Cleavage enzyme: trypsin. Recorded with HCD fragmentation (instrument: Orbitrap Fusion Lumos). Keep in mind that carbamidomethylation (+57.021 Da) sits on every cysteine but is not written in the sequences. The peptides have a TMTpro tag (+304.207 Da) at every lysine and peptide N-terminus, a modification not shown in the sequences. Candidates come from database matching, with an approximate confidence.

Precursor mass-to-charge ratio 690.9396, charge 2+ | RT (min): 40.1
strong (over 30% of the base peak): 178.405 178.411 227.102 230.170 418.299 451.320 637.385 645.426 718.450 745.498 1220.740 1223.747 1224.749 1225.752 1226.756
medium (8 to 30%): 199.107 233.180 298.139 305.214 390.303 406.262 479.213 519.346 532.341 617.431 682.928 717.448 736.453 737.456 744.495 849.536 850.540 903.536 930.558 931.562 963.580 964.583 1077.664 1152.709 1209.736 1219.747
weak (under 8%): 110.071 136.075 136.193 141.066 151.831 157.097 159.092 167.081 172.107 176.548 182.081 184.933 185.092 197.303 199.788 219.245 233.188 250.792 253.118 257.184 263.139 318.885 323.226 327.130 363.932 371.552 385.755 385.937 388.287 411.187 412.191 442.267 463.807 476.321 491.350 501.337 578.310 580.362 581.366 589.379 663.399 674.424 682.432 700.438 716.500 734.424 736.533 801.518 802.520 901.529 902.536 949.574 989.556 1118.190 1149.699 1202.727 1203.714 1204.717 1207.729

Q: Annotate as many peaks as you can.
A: y(1) +K 451.32, y(2) +E 580.36, y(3) +G 637.39, y(4) +V 736.45, y(5) +L 849.54, y(6) +N 963.58, b(1) +L 418.30, b(2) +N 532.34, b(3) +L 645.43, b(4) +V 744.50, b(5) +G 801.52, b(6) +E 930.56, a(1) 390.30, a(3) 617.43, a(4) 716.50, parent-NH3^2+ 682.43, tag ion 305.21

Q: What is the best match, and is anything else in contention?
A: LNLVGEK
Estimated confidence: 99%

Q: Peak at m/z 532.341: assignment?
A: The peak at m/z 532.341 comes from b(2), that is, the first 2 residues (LN), charge 1+.

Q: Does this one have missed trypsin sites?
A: None were missed.

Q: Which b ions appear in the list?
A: b1, b2, b3, b4, b5 and b6.